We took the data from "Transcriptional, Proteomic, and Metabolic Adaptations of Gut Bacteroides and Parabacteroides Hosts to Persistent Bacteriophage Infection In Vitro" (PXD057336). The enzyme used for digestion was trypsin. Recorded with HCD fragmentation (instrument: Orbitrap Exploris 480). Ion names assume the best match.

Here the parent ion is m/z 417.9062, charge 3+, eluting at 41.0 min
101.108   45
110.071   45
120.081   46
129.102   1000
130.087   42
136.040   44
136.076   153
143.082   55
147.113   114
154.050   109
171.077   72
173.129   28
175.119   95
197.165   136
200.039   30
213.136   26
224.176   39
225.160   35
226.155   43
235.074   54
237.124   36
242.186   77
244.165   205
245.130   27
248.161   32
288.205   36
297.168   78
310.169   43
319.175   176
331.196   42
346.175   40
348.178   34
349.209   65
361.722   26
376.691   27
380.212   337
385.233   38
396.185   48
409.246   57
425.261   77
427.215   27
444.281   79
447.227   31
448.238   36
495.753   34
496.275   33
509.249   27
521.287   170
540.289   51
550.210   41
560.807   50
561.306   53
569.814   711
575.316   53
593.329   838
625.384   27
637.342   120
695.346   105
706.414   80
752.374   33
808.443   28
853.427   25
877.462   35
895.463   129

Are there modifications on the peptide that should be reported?
None.

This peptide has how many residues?
11 amino acid residues.

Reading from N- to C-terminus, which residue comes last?
K (lysine).

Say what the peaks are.
101.108: Imm-K, 129.102: y1-H2O+, 130.087: y1-NH3+, 147.113: y1+, 226.155: y2-H2O+, 244.165: y2+, 331.196: y3+, 380.212: y10+++, 444.281: y4+, 521.287: y9++, 560.807: y10-H2O++, 561.306: y10-NH3++, 569.814: y10++, 695.346: PTRQPD internal

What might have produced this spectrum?
IPTRQPDLSPK - 99%